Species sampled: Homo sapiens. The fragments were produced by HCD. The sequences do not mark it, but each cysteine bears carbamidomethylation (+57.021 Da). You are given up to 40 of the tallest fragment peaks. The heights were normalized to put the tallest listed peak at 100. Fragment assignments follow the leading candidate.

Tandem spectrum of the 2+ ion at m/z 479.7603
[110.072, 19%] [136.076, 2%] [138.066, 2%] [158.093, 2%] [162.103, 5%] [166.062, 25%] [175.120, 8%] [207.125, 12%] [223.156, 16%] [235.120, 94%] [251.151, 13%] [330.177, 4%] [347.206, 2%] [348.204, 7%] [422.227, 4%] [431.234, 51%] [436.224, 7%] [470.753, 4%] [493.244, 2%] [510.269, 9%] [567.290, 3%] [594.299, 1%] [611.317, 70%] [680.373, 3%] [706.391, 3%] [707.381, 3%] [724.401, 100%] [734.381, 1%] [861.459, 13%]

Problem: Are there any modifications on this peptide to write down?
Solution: No, nothing to report.

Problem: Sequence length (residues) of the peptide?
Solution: The peptide is 8 residues long.

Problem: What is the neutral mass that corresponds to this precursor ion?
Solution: From (m/z − 1.00728) × 2 we get 957.506 Da.

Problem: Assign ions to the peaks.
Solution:
imm. H 110.072
imm. Y 136.076
y1-NH3 158.093
y1 175.120
a2 207.125
internal-HI-CO 223.156
b2 235.120
internal-HI 251.151
y3-NH3 330.177
y3 347.206
b3 348.204
y7-H2O^2+ 422.227
y7^2+ 431.234
precursor-H2O^2+ 470.753
y4-NH3 493.244
y4 510.269
y5 611.317
y6-H2O 706.391
y6-NH3 707.381
y6 724.401
y7 861.459

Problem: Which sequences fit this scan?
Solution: PHITYTAR 99%